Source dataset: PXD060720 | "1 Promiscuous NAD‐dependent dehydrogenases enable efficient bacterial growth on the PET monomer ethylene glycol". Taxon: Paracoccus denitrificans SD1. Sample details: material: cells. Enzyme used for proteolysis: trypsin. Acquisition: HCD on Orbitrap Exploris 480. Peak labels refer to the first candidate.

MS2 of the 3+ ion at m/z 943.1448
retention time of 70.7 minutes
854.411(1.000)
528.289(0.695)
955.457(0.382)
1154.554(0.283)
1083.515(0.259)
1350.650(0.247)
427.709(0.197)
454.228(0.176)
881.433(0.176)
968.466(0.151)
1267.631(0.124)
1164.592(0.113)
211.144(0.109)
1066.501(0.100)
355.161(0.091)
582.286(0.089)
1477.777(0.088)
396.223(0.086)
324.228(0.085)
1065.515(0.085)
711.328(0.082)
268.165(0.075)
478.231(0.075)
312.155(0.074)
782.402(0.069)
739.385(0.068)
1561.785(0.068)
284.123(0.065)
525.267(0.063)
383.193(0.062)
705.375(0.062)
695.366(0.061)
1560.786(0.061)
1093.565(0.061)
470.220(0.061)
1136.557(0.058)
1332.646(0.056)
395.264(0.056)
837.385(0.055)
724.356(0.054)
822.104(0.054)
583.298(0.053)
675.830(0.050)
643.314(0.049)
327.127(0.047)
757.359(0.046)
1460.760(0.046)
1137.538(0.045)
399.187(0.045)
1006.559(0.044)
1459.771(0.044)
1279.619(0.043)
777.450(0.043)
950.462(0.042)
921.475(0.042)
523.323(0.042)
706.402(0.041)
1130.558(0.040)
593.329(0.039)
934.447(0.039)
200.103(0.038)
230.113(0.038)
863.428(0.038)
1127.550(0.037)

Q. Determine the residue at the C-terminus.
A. Residue: arginine (R).

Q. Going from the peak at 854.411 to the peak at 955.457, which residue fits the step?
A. The observed gap, 101.046, agrees with the residue mass of threonine (T), 101.048.

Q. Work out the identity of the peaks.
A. 528.289 [y4]; 643.314 [y5 +D]; 757.359 [y6 +N]; 854.411 [y7 +P]; 427.709 [y7++]; 955.457 [y8 +T]; 478.231 [y8++]; 1083.515 [y9 +Q]; 1154.554 [y10 +A]; 1267.631 [y11 +L]; 1477.777 [y13 +PI]; 739.385 [y13++]; 284.123 [b3 +GEP]; 355.161 [b4 +A]; 454.228 [b5 +V]; 582.286 [b6 +Q]; 711.328 [b7 +E]; 881.433 [b9 +GL]; 968.466 [b10 +S]; 1065.515 [b11 +P]; 1164.592 [b12 +V]; 1279.619 [b13 +D]; 1350.650 [b14 +A]; 1560.786 [b16 +PI]; 837.385 [y7-NH3]; 1459.771 [y13-H2O]; 921.475 [y17-H2O++]; 863.428 [b9-H2O]; 950.462 [b10-H2O]; 1332.646 [b14-H2O]; 200.103 [int AQ]; 211.144 [int PI]; 230.113 [int QT]; 268.165 [int PAV]; 312.155 [int PVD]; 324.228 [int PIL]; 327.127 [int PND]; 383.193 [int PVDA]; 395.264 [int APIL]; 396.223 [int PAVQ]; 399.187 [int SPVD]; 523.323 [int PILAQ]; 525.267 [int PAVQE]; 593.329 [int PVDAPI]; 1561.785 [b16 13C]

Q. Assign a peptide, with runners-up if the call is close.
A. GEPAVQEGLSPVDAPILAQTPNDPQQR, 99%

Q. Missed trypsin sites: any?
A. No missed sites.

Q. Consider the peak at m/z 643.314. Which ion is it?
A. The peak at m/z 643.314 comes from y5, that is, the last 5 residues (DPQQR), charge 1+.